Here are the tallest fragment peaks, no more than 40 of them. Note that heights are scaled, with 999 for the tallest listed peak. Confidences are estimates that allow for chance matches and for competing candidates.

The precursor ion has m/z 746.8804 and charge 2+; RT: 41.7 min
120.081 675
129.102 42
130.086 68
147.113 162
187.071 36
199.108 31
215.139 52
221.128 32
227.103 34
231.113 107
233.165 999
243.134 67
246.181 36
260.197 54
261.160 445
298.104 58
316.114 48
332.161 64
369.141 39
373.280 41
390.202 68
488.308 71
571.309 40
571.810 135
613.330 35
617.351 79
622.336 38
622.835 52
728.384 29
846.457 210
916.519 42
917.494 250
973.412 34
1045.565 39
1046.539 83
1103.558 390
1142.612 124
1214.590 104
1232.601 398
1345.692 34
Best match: FLEGEATQEDLIK, 0.99
Modifications: none
Formula: C66H105N15O24
Theoretical neutral mass: 1491.7457 Da
Bond coverage: 11 of 12
Protein match: Hydrogenase subunit (hoxF, P74024)
Residues: 480-492
Observed mass: 1491.746 Da
Annotated peaks: y1 = 147.113 | y2 = 260.197 | y3 = 373.280 | y4 = 488.308 | y5 = 617.351 | y7 = 846.457 | y8 = 917.494 | y9 = 1046.539 | y10 = 1103.558 | y11 = 1232.601 | y12 = 1345.692 | b2 = 261.160 | b3 = 390.202 | y1-H2O = 129.102 | y1-NH3 = 130.086 | y6-NH3 = 728.384 | y11-H2O = 1214.590 | a2 = 233.165 | internal EG = 187.071 | internal LE-CO = 215.139 | internal LE = 243.134 | internal EGE-H2O = 298.104 | internal EGE = 316.114 | imm(F) = 120.081

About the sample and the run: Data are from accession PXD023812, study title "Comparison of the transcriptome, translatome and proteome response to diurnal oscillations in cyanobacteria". The biological source of the sample is Synechocystis sp. PCC 6803 substr. GT-I. Sample conditions: strain: PCC 6803 substrain GT-I; material: cells; medium: BG-11; setting: turbidostat photobioreactor, artificial day-night light regime, 7% CO2. Digested with trypsin. Fragment spectra were generated by HCD and measured on Q Exactive HF.